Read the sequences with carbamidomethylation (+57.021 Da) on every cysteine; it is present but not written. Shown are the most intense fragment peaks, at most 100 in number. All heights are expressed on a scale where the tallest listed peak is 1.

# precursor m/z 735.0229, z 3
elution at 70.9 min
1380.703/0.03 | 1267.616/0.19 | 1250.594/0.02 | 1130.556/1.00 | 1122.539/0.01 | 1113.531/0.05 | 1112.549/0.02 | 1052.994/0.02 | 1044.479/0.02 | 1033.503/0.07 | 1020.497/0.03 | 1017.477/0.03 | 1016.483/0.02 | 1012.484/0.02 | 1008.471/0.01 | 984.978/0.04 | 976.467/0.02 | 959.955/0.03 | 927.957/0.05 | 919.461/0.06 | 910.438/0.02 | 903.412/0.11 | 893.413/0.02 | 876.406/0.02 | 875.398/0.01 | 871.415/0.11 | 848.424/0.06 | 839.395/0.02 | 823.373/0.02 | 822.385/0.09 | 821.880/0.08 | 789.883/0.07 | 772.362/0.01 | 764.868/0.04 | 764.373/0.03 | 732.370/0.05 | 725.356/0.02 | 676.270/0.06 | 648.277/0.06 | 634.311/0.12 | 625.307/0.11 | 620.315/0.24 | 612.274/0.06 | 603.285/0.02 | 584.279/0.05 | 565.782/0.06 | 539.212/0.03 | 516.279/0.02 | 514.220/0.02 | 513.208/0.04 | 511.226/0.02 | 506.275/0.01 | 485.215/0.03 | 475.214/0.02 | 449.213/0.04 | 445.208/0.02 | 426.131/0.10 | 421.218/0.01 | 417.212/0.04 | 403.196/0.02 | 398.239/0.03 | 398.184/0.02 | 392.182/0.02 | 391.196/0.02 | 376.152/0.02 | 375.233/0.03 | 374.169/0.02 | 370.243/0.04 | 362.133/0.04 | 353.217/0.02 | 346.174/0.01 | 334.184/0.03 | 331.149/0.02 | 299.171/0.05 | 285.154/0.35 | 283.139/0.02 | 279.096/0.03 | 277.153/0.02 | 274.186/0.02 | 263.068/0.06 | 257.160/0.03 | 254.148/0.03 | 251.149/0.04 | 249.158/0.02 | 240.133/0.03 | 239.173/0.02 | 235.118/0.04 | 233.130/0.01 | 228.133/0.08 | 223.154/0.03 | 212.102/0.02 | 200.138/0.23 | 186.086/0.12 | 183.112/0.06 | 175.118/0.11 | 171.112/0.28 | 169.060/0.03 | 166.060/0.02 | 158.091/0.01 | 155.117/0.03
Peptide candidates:
#1 VANLYDM(ox)IHPNALDNMTVR	99%
Elemental formula: C94H151N27O30S2
Precursor error: -4.2 ppm
Backbone bonds with an ion: 16 of 18
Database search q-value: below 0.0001
From protein: Peroxiredoxin (bcp3, A0A0K2GCR5)
Residues: 104-122
Protein's organism: Nitrospira moscoviensis
Observed mass: 2202.047 Da
Order not shown by the fragments: V1-A2, L13-D14
Peak identities: 175.118 -> y1, 274.186 -> y2, 375.233 -> y3, 506.275 -> y4, 620.315 -> y5, 848.424 -> y7, 919.461 -> y8, 1033.503 -> y9, 1130.556 -> y10, 565.782 -> y10(2+), 1267.616 -> y11, 634.311 -> y11(2+), 1380.703 -> y12, 764.373 -> y13(2+), 821.880 -> y14(2+), 903.412 -> y15(2+), 959.955 -> y16(2+), 171.112 -> b2, 285.154 -> b3, 398.239 -> b4, 158.091 -> y1-NH3, 603.285 -> y5-NH3, 1016.483 -> y9-NH3, 1112.549 -> y10-H2O, 1113.531 -> y10-NH3, 1250.594 -> y11-NH3, 625.307 -> y11-H2O(2+), 732.370 -> y13-CH4SO(2+), 789.883 -> y14-CH4SO(2+), 871.415 -> y15-CH4SO(2+), 927.957 -> y16-CH4SO(2+), 1008.471 -> y17-NH3(2+), 257.160 -> a3, 370.243 -> a4, 186.086 -> int. AN, 200.138 -> int. NL-CO, 212.102 -> int. PN, 223.154 -> int. IH-CO, 228.133 -> int. NL, 235.118 -> int. HP, 249.158 -> int. LY-CO, 251.149 -> int. IH, 263.068 -> int. DM(ox), 277.153 -> int. LY, 279.096 -> int. YD, 283.139 -> int. PNA, 299.171 -> int. ANL, 376.152 -> int. DM(ox)I, 391.196 -> int. NLY, 392.182 -> int. LYD, 398.184 -> int. M(ox)IH, 426.131 -> int. YDM(ox), 513.208 -> int. DM(ox)IH, 539.212 -> int. LYDM(ox), 764.868 -> y13(2+) M+1, 822.385 -> y14(2+) M+1

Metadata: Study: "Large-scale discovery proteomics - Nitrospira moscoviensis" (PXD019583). organism=Nitrospira moscoviensis. Sample details: run type: fraction series; strain: M-1; genome: NZ_CP011801.1; material: cells; medium: NOB mineral salts medium with nitrite; setting: membrane bioreactor, steady state; extract: soluble protein fraction, high pH reversed-phase fractionated; fraction: high pH fraction 6. The peptides come from proteins digested with trypsin. MS/MS acquired on Q Exactive.